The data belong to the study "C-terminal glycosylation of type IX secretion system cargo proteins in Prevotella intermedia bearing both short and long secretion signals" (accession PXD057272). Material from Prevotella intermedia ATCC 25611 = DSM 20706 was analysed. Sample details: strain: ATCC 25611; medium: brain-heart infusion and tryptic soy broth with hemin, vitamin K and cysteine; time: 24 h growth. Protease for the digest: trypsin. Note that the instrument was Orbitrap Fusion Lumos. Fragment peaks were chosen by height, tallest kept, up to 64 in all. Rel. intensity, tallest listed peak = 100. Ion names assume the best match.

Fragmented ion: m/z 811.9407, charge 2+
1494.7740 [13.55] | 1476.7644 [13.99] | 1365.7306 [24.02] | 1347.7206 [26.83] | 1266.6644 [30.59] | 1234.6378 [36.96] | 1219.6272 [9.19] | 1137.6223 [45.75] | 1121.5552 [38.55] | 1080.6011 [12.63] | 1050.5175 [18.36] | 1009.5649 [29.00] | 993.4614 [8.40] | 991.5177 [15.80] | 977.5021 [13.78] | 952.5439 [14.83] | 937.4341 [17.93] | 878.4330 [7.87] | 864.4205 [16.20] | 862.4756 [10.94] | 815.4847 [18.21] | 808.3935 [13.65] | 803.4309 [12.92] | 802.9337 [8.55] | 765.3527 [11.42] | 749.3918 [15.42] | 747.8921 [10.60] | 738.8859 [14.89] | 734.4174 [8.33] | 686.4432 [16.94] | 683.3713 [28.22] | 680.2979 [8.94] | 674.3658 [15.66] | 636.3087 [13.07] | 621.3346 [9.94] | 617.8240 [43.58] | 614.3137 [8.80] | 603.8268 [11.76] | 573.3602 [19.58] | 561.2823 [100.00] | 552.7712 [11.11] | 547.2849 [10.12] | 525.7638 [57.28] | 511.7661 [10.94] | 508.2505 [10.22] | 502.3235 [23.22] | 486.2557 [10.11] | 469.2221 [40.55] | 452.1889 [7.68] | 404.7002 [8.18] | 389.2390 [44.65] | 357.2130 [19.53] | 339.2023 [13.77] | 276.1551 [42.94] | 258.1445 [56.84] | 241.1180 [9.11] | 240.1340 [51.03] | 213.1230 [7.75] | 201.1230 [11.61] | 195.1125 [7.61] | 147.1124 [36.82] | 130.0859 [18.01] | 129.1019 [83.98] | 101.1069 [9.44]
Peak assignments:
  147.1124 y1 +K
  276.1551 y2 +E
  389.2390 y3 +L
  502.3235 y4 +L
  573.3602 y5 +A
  686.4432 y6 +L
  815.4847 y7 +E
  952.5439 y8 +H
  1009.5649 y9 +G
  1080.6011 y10 +A
  1137.6223 y11 +G
  1266.6644 y12 +E
  1365.7306 y13 +V
  683.3713 y13^2
  1494.7740 y14 +E
  747.8921 y14^2
  258.1445 b2 +KE
  357.2130 b3 +V
  486.2557 b4 +E
  614.3137 b6 +GA
  808.3935 b8 +GH
  404.7002 b8^2
  937.4341 b9 +E
  469.2221 b9^2
  1050.5175 b10 +L
  525.7638 b10^2
  1121.5552 b11 +A
  561.2823 b11^2
  1234.6378 b12 +L
  617.8240 b12^2
  1347.7206 b13 +L
  674.3658 b13^2
  1476.7644 b14 +E
  738.8859 b14^2
  129.1019 y1-18
  130.0859 y1-17
  240.1340 b2-18
  241.1180 b2-17
  339.2023 b3-18
  552.7712 b11-17^2
  101.1069 a1
  802.9337 prec-18^2
  803.4309 prec-17^2
Proposed peptides:
1) KEVEGAGHELALLEK [0.99]
Molecular formula: C71H119N19O24
Precursor error: -0.4 ppm
Cleavages seen: 14 of 14